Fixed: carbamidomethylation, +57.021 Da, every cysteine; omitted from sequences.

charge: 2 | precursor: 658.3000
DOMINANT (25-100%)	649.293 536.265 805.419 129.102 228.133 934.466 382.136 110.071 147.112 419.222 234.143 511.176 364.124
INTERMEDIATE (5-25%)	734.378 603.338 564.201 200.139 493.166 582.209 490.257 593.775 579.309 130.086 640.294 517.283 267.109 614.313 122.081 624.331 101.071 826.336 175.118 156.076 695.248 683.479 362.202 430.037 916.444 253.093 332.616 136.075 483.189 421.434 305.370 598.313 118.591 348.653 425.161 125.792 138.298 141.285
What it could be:
1. EDHEAMLAGGASK (99%)
PTMs: none; Chemical formula: C53H86N16O21S; Precursor mass error: -1.5 ppm; Bond coverage: 11 of 12; Measured neutral mass: 1314.585 Da
Interpreted peaks: 147.112: y1, 234.143: y2, 362.202: y4, 419.222: y5, 490.257: y6, 603.338: y7, 734.378: y8, 805.419: y9, 934.466: y10, 536.265: y11^2+, 593.775: y12^2+, 382.136: b3, 511.176: b4, 582.209: b5, 826.336: b7, 129.102: y1-H2O, 130.086: y1-NH3, 916.444: y10-H2O, 364.124: b3-H2O, 493.166: b4-H2O, 564.201: b5-H2O, 695.248: b6-H2O, 649.293: prec-H2O^2+, 253.093: internal-DH, 267.109: internal-HE, 110.071: immonium H

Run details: The sample under study is from Marchantia polymorpha. Sample conditions: run type: fraction series; material: thallus with rhizoids; pooled conditions: Tak-1, Tak-2, Mpfer-1, Mpmri-1; extract: strong cation exchange fractionation; fraction: SCX fraction 6. Proteins were subjected to digestion with trypsin. Instrument = Q Exactive Plus; fragmentation = HCD.